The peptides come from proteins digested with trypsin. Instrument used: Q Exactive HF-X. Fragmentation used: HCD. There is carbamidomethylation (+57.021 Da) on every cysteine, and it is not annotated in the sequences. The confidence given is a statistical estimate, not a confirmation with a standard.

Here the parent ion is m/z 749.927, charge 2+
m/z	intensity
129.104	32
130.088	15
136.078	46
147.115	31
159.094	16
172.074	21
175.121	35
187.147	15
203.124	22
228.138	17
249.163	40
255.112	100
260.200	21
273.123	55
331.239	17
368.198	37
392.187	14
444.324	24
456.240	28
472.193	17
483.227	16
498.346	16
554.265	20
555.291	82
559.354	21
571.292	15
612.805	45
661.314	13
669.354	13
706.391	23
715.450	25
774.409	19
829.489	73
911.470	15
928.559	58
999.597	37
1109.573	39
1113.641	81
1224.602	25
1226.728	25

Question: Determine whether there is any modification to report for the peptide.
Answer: No modifications to list.

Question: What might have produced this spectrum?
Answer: NGTINAVNGVDLAIK
Reliability: almost certain

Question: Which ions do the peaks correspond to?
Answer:
m/z 147.12: y1
m/z 260.20: y2
m/z 331.24: y3
m/z 444.32: y4
m/z 559.35: y5
m/z 715.45: y7
m/z 829.49: y8
m/z 928.56: y9
m/z 999.60: y10
m/z 1113.64: y11
m/z 1226.73: y12
m/z 172.07: b2
m/z 273.12: b3
m/z 571.29: b6
m/z 129.10: y1-H2O
m/z 130.09: y1-NH3
m/z 255.11: b3-H2O
m/z 368.20: b4-H2O
m/z 483.23: b5-NH3
m/z 554.27: b6-NH3
m/z 228.14: internal IN

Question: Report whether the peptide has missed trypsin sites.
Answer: It has none.

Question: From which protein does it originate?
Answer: Methionine ABC transporter ATP-binding protein (CKN69_05625, A0A2R8A2X3, Carnobacterium divergens), residues 15 to 29.

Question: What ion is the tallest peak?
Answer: You are looking at b3-H2O at m/z 255.112, which corresponds to the first 3 residues (NGT), charge 1+ after loss of water.

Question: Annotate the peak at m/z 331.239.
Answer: At m/z 331.239 the ion is y3, which denotes the last 3 residues (AIK), charge 1+.